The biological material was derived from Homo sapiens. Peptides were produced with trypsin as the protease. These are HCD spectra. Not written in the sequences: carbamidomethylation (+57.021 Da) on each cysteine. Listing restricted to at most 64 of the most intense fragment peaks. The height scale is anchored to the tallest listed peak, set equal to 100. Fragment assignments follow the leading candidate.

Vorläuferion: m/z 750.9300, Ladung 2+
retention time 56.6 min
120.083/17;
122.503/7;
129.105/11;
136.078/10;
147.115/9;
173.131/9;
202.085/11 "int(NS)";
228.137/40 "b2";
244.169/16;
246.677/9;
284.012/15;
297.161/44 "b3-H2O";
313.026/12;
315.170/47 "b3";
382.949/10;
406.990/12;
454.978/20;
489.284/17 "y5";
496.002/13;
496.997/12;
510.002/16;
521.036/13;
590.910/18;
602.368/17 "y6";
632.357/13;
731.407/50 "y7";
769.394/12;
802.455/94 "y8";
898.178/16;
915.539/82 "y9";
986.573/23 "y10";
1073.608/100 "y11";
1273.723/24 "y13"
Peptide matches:
  LNSLSALAELAVGSR (prob. 0.99)
Elemental formula: C64H113N19O22
From protein: Calcium uptake protein 1, mitochondrial (MICU1, Q9BPX6)
Protein positions: 4-18
Species: Homo sapiens
Measured neutral mass: 1499.845 Da